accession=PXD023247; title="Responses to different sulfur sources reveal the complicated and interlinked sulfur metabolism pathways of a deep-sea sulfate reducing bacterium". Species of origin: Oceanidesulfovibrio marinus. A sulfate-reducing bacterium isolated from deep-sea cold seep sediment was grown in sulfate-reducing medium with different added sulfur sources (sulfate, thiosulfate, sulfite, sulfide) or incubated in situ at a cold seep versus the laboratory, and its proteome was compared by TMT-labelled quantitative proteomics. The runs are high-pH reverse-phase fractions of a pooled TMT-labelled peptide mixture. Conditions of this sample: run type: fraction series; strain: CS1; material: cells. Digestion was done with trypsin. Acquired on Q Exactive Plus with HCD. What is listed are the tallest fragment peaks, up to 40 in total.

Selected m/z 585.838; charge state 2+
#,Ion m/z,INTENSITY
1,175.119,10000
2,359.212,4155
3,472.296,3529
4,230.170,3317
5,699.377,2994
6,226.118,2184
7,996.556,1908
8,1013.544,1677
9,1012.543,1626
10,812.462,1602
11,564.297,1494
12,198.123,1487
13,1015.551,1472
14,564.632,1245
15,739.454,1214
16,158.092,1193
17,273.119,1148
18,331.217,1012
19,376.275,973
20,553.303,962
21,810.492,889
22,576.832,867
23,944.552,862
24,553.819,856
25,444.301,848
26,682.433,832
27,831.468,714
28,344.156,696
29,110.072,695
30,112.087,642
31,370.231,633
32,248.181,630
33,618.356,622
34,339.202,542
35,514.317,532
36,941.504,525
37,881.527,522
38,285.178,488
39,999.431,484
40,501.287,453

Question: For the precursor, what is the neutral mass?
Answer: 1169.661 Da; that is (m/z − 1.00728) times 2.

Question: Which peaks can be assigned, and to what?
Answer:
* 175.119 = y_1 +R
* 699.377 = y_7
* 812.462 = y_8 +L
* 359.212 = b_1 +[+229.1629]-E
* 472.296 = b_2 +L
* 682.433 = b_4 +PL
* 739.454 = b_5 +G
* 810.492 = b_6 +A
* 881.527 = b_7 +A
* 996.556 = b_8 +D
* 158.092 = y_1-NH3
* 273.119 = y_2-NH3
* 344.156 = y_3-NH3
* 331.217 = a_1
* 444.301 = a_2
* 576.832 = precursor-H2O²⁺
* 339.202 = internal-PLGA
* 112.087 = Imm-R-NH3
* 230.170 = whole tag

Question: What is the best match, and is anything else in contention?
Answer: [+229.1629]-ELPLGAADR
Conf.: secure, 99%